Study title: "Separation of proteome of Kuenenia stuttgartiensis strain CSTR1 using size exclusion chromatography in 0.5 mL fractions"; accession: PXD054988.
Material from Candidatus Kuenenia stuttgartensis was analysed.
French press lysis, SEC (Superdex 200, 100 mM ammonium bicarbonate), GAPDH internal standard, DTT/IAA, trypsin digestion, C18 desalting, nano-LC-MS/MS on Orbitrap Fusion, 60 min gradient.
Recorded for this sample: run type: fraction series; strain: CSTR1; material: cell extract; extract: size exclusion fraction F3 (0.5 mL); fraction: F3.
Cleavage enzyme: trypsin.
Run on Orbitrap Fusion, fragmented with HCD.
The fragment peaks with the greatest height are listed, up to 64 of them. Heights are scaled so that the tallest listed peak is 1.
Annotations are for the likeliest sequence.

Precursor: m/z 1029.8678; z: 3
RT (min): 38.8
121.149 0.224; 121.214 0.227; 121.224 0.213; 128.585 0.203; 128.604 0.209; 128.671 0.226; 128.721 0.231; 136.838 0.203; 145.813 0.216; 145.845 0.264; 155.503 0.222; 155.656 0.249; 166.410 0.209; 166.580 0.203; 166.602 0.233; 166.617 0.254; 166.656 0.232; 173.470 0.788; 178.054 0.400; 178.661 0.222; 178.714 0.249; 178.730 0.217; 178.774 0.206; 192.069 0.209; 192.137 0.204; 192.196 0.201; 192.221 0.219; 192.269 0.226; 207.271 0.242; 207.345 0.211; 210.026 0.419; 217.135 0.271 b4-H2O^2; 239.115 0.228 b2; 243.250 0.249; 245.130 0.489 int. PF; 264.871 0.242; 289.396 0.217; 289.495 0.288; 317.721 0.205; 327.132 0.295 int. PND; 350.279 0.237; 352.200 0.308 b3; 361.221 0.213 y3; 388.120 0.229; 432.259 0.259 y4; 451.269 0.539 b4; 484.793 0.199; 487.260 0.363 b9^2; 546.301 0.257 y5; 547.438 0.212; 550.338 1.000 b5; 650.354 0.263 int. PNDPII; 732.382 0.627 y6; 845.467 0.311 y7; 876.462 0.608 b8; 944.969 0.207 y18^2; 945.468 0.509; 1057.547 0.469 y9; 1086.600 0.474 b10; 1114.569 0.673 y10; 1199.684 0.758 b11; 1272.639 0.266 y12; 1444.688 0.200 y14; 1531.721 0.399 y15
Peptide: THLVVPNDPIIPFISGDGTGPDIWNASVR
Certainty: 0.99
Runners-up: none
Molecular formula: C140H215N37O42 | Theoretical neutral mass: 3086.5825 Da | Error: -0.3 ppm | Intensity explained: 48% | Cleavages seen: 18 of 28 | From protein: Isocitrate dehydrogenase [NADP] (icdA, Q1Q2X7) | Position in protein: 29-57 | Protein's organism: Kuenenia stuttgartiensis | Neutral mass: 3086.582 Da | Order taken from the database: T1-H2, P6-D8, P12-I14, G16-D17, G18-T19, P21-D22, S27-R29